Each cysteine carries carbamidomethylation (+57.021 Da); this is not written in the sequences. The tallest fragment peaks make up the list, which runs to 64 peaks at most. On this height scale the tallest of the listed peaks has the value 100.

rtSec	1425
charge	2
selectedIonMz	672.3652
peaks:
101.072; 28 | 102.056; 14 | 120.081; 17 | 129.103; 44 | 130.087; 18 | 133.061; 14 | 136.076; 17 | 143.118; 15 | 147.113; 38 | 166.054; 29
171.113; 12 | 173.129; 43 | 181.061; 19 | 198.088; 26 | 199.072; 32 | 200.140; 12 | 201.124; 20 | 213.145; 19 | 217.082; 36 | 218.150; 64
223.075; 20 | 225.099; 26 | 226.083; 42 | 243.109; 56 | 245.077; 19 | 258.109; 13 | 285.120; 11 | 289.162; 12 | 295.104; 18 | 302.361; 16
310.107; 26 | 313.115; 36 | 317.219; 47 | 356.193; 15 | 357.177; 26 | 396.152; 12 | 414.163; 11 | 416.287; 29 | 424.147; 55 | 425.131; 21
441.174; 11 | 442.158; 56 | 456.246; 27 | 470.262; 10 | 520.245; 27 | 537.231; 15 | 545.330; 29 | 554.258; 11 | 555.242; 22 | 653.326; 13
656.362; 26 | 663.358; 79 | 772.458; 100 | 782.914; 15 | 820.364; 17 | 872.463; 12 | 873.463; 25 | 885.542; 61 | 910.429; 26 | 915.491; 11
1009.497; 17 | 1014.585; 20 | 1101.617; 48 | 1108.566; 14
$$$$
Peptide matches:
* QNSELVQEVVAK (0.99)
Mods: none
Molecular formula: C57H98N16O21
Monoisotopic mass: 1342.7092 Da
Intensity explained: 69%
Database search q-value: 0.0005
Protein match: Type 4 apparatus protein DotM (dotM, Q5ZYC7)
Order not fixed by the main ion series: Q1-N2, V6-Q7
Peak annotations: 772.458 [y7], 663.358 [parent-H2O 2+], 218.150 [y2], 885.542 [y8], 442.158 [b4-NH3], 243.109 [b2], 1101.617 [y10], 317.219 [y3], 129.103 [y1-H2O], 226.083 [b2-NH3], 147.113 [y1], 313.115 [b3-NH3], 217.082 [internal-SE], 199.072 [internal-SE-H2O], 416.287 [y4], 545.330 [y5], 101.072 [a1], 456.246 [internal-VQEV], 357.177 [internal-VQE], 225.099 [b2-H2O], 656.362 [y6-NH3], 910.429 [b8-H2O], 555.242 [b5-NH3], 1014.585 [y9], 201.124 [y2-NH3], 130.087 [y1-NH3], 1009.497 [b9-H2O], 143.118 [internal-VA-CO], 102.056 [immonium E], 1108.566 [b10-H2O], 653.326 [b6-H2O], 258.109 [internal-QE], 171.113 [internal-VA], 200.140 [y2-H2O], 441.174 [b4-H2O], 554.258 [b5-H2O], 470.262 [internal-ELVQ]

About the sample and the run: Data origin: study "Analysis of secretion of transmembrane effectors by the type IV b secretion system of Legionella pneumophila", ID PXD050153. The sample was taken from Legionella pneumophila. Proteolysis: trypsin. Acquisition details: instrument Q Exactive, fragmentation HCD.